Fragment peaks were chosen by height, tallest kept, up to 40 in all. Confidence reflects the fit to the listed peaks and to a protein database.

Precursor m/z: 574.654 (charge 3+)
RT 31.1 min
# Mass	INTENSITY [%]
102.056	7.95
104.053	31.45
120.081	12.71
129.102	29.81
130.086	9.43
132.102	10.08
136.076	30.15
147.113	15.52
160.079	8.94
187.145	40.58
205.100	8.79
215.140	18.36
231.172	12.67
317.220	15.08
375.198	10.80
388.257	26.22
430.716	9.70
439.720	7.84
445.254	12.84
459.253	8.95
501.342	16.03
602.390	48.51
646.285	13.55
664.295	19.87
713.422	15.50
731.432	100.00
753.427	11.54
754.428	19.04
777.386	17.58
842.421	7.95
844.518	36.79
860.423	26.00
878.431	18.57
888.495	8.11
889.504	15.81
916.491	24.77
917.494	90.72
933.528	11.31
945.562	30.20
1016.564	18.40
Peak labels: 147.113 (y1); 317.220 (y3); 388.257 (y4); 501.342 (y5); 602.390 (y6); 731.432 (y7); 844.518 (y8); 945.562 (y9); 664.295 (b6); 777.386 (b7); 878.431 (b8); 439.720 (b8++); 129.102 (y1-H2O); 130.086 (y1-NH3); 713.422 (y7-H2O); 646.285 (b6-H2O); 860.423 (b8-H2O); 430.716 (b8-H2O++); 205.100 (a2); 187.145 (internal TI-CO); 215.140 (internal TI); 102.056 (imm E); 104.053 (imm M)
First choice: MTDKSTITIETLAGIK - secure
Mods: none; Formula: C74H132N18O26S; Protein match: Diaminopimelate epimerase (dapF, Q6LYS1); Species: Methanococcus maripaludis; Measured neutral mass: 1720.940 Da; Order not fixed by the main ion series: M1-T6, G14-I15

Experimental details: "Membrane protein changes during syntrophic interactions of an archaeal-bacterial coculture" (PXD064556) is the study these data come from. Species in the dataset: Nitratidesulfovibrio vulgaris str. Hildenborough and Methanococcus maripaludis S2. The sample: treatment: monoculture; material: whole cells; medium: CCMA medium, anaerobic, 37 °C; time: stationary phase. For digestion, trypsin was used. Instrument and fragmentation method: Orbitrap Exploris 480, HCD.